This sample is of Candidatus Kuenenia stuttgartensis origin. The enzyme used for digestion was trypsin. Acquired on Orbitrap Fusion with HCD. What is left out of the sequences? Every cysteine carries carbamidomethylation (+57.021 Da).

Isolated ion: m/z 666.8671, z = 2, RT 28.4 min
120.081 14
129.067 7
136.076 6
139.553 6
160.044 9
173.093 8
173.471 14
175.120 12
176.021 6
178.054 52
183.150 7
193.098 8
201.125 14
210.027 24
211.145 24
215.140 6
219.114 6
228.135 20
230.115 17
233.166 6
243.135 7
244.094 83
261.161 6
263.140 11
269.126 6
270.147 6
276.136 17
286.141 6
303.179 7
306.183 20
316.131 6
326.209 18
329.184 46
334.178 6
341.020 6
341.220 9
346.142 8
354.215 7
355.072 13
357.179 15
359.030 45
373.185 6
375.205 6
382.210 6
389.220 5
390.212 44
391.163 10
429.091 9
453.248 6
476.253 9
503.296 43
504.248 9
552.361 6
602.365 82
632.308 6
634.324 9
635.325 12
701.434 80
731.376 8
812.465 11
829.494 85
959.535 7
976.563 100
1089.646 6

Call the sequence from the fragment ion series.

Precursor record: m/z 666.8671 | charge 2+ | neutral mass 1331.720 Da.

y ladder from the C-terminus, baseline water + proton = 19.018:
y1 175.120: +156.102 = R
y2 303.179: +128.059 = Q
y3 390.212: +87.033 = S
y4 503.296: +113.084 = L/I
y5 602.365: +99.069 = V
y6 701.434: +99.069 = V
y7 829.494: +128.060 = Q
y8 976.563: +147.069 = F
y9 1089.646: +113.083 = L/I
The gap from the last y ion to the whole peptide (MH+) is 243.08, which corresponds to a gap that may be D + Q, or E + N, or G + W (this step gives no order)

b ladder as read from the N-terminus, with a proton (1.007) as the base:
b ion 129.067: +128.060 = a gap that may be Q, or A + G (this step gives no order)
b ion 244.094: +115.027 = D
b ion 357.179: +113.085 = L/I
b ion 504.248: +147.069 = F
b ion 632.308: +128.060 = Q
b ion 731.376: +99.068 = V

What the steps support is <gap 128.060>DLFQVVLSQR; they leave the rest open. L stands for leucine or isoleucine, which have the same mass.

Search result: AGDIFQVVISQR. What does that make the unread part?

- AG: calculated 128.059, observed 128.060
The peptide's calculated mass is 1331.720 Da.

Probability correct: 0.99
Peak assignments:
y8+: 976.563
y7+: 829.494
b3+: 244.094
y5+: 602.365
y6+: 701.434
a4+: 329.184
y3+: 390.212
y4+: 503.296
int. QV: 228.135
int. FQ: 276.136
b4+: 357.179
int. IS: 201.125
imm(F): 120.081
y1+: 175.120
y7-NH3+: 812.465
a5+: 476.253
b5+: 504.248
b7+: 731.376
y8-NH3+: 959.535
b2+: 129.067
y2+: 303.179
int. FQV: 375.205
int. IF-CO: 233.166
int. GDI: 286.141
y9+: 1089.646
int. IF: 261.161
b6+: 632.308
y3-NH3+: 373.185
int. IFQ: 389.220